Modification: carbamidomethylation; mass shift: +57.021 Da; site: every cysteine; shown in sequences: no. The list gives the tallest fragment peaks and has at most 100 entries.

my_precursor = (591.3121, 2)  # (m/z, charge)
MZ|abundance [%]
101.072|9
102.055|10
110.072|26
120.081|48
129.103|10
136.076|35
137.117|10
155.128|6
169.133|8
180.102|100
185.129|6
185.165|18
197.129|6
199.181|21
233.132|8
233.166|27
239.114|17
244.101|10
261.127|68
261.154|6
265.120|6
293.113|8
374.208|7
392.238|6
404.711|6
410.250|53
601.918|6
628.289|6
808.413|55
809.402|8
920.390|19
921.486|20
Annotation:
y1	155.128
y4	410.250
y7	808.413
y7++	404.711
y8	921.486
b2	261.127
b3	374.208
y1-H2O	137.117
y4-H2O	392.238
b2-CH4SO	197.129
a2	233.132
Peptide: IM[+15.9949]LPWDPTGK[+8.0142] (prob. 70%)

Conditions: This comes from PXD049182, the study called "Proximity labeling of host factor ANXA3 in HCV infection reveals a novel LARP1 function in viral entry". The study looks for host proteins near annexin A3 (ANXA3) in hepatitis C virus-infected hepatoma cells, using BioID2 proximity labeling with SILAC quantification. ANXA3-BioID2 or BioID2-only cells, HCV-infected or uninfected, were biotin-labeled. For digestion, trypsin was used. Fragmentation was carried out by HCD, with Q Exactive as the instrument.